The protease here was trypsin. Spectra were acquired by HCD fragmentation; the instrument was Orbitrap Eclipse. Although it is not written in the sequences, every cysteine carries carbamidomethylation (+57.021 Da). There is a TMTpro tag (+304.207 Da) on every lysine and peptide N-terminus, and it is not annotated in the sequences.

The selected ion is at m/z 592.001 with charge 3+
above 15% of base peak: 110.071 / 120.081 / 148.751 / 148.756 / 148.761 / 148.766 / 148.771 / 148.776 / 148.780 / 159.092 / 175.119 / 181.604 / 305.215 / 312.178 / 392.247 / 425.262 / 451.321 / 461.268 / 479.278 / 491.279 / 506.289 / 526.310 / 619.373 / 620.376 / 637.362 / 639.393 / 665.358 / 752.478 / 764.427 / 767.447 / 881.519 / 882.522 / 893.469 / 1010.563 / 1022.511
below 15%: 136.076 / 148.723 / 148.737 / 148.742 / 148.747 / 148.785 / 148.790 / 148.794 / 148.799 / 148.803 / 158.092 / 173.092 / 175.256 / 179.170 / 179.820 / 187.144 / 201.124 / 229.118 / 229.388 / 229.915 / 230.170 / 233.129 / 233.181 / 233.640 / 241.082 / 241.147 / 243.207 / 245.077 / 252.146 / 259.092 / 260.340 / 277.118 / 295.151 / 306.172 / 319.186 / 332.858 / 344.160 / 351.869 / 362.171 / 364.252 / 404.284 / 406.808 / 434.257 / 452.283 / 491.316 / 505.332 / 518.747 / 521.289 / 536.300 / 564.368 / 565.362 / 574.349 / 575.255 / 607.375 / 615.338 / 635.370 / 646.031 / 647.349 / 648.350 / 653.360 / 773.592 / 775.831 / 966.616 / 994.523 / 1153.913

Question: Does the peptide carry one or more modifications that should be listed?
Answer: Nope.

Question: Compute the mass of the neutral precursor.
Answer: Neutral mass: 1772.981 Da; formula: (m/z − 1.00728) × 3.

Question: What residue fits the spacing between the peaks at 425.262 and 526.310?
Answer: The step is 101.048; threonine (T) has residue mass 101.048 and matches it.

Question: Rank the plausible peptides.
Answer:
#1 SSWVEELLTLHR (99%)

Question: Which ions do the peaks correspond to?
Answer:
- 175.119: y1
- 312.178: y2
- 425.262: y3
- 526.310: y4
- 639.393: y5
- 752.478: y6
- 881.519: y7
- 1010.563: y8
- 392.247: b1
- 479.278: b2
- 665.358: b3
- 764.427: b4
- 893.469: b5
- 1022.511: b6
- 158.092: y1-17
- 295.151: y2-17
- 461.268: b2-18
- 647.349: b3-18
- 364.252: a1
- 637.362: a3
- 994.523: a6
- 110.071: H immonium
- 159.092: W immonium
- 305.215: cleaved tag

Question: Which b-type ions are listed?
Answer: b1, b2, b3, b4, b5 and b6.

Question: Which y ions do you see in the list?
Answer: y1, y2, y3, y4, y5, y6, y7 and y8.